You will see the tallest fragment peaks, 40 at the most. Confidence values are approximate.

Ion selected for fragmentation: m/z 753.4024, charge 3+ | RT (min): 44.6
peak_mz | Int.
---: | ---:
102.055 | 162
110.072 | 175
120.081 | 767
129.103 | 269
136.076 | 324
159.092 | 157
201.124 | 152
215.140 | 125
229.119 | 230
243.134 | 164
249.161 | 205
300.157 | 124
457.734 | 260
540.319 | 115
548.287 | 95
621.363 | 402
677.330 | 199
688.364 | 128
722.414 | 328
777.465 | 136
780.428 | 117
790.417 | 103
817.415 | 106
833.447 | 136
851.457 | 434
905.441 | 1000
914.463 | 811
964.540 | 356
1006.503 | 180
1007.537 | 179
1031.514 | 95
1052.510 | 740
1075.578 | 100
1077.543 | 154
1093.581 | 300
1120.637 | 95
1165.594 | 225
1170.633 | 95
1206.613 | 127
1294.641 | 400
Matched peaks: imm(E) 102.055, imm(F) 120.081, y1-H2O 129.103, imm(Y) 136.076, internal LD-CO 201.124, internal LT 215.140, internal LD 229.119, internal EL 243.134, b4 548.287, y5 621.363, b5 677.330, y6 722.414, b6 790.417, y7-H2O 833.447, y7 851.457, b7 905.441, y8 964.540, b8 1052.510, y9-H2O 1075.578, y9 1093.581, b9 1165.594, b10 1294.641
Hits:
1. RYLDELDFLEIETPYLTK: 90%
Modified residues: none
Chemical formula: C105H160N22O33
Calculated mass: 2257.1518 Da
Error: +14.8 ppm
Explained intensity: 68%
Cleavages seen: 10 of 17
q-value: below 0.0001
Protein's organism: Nitratidesulfovibrio vulgaris
Order not shown by the fragments: R1-D4, P14-K18

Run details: Species in the dataset: Nitratidesulfovibrio vulgaris str. Hildenborough and Methanococcus maripaludis S2. Experimental condition: material: whole cells; medium: CCMA medium, anaerobic, 37 °C; time: stationary phase. Digestion of the proteins employed trypsin. Spectra from Orbitrap Exploris 480, fragmentation method HCD.